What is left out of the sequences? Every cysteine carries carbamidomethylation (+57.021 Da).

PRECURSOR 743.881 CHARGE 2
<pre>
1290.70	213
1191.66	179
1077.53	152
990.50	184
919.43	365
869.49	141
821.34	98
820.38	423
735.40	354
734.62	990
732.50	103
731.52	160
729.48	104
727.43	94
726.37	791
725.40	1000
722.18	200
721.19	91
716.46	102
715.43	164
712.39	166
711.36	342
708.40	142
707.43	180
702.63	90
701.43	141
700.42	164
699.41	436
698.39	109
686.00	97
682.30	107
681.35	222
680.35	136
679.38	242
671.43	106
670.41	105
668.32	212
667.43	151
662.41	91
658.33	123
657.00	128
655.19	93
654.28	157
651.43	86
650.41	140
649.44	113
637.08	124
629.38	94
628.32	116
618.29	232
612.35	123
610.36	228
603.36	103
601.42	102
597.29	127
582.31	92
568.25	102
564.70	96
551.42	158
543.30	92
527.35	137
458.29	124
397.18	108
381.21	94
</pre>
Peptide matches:
1. PVVNSAVSDCPTLK (almost certain, 99%)
Formula: C63H107N17O22S
Matched intensity: 29%
Cleavages seen: 8 of 13
Precursor neutral mass: 1485.747 Da
Cleavage: one end was not made by the enzyme
Marked peaks: 734.62 = prec-H2O 2+, 820.38 = y7, 919.43 = y8, 618.29 = y5, 1290.70 = y12, 990.50 = y9, 1191.66 = y11, 1077.53 = y10, 667.43 = b7, 869.49 = b9, 650.41 = b7-NH3, 458.29 = y4, 649.44 = b7-H2O, 568.25 = b6, 821.34 = y7 iso1

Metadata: The measurements used Orbitrap Fusion ETD as the mass spectrometer and CID for fragmentation. Fragments were measured at unit resolution, so match them within 0.5 m/z. These are synthetic peptides, not a digest.